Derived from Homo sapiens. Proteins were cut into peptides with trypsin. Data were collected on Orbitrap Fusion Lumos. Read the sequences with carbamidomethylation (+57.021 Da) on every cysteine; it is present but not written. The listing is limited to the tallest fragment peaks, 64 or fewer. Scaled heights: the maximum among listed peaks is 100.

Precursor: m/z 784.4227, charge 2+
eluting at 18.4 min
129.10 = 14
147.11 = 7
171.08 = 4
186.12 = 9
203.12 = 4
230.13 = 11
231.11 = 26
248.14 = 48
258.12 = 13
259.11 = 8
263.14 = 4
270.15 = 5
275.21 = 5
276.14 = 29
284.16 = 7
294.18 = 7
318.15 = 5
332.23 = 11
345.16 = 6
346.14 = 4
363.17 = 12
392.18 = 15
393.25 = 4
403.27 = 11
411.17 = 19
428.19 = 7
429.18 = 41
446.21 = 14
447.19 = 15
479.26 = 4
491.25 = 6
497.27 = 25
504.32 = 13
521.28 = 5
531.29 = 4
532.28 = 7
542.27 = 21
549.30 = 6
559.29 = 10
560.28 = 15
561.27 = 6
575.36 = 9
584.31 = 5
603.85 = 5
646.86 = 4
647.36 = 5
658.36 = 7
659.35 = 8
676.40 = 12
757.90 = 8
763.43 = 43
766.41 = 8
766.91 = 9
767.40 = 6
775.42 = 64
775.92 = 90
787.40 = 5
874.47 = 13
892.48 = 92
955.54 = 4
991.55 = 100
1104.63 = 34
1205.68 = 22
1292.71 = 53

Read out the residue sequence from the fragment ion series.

Precursor m/z 784.4227, charge 2+, neutral mass 1566.831 Da.

In the y series, reading runs from the C-terminus and begins at water plus a proton (19.018):
y1 147.11: +128.09 = K
y2 275.21: +128.10 = K
y3 332.23: +57.02 = G
y4 403.27: +71.04 = A
y5 504.32: +101.05 = T
y6 575.36: +71.04 = A
y7 676.40: +101.04 = T
y8 763.43: +87.03 = S
y9 892.48: +129.05 = E
y10 991.55: +99.07 = V
y11 1104.63: +113.08 = L/I
y12 1205.68: +101.05 = T
y13 1292.71: +87.03 = S
MH+ - last y ion: 275.13 = maybe F + Q, or K + M(+15.99); order not shown

Starting from a proton (1.007), the b series reads from the N-terminus:
b2 276.14: +275.13 = maybe F + Q, or K + M(+15.99); order not shown
b3 363.17: +87.03 = S

That gives {275.13}STLVESTATAGKK; these steps do not settle the rest. Mass does not tell L from I, so L stands for either.

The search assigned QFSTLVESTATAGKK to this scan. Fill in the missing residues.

275.13 = QF (calculated 275.127)
Whole peptide: calculated 1566.825 Da, measured 1566.831.

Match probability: 0.99
Peak annotations: 129.10 y1-H2O; 147.11 y1; 186.12 internal GK; 248.14 a2; 258.12 b2-H2O; 259.11 b2-NH3; 275.21 y2; 276.14 b2; 332.23 y3; 345.16 b3-H2O; 346.14 b3-NH3; 363.17 b3; 403.27 y4; 446.21 b4-H2O; 447.19 b4-NH3; 504.32 y5; 559.29 b5-H2O; 560.28 b5-NH3; 575.36 y6; 646.86 y13 2+; 647.36 y13 2+ isotope; 658.36 b6-H2O; 659.35 b6-NH3; 676.40 y7; 763.43 y8; 775.42 precursor-H2O 2+; 775.92 precursor-H2O 2+ isotope; 787.40 b7-H2O; 874.47 y9-H2O; 892.48 y9; 991.55 y10; 1104.63 y11; 1205.68 y12; 1292.71 y13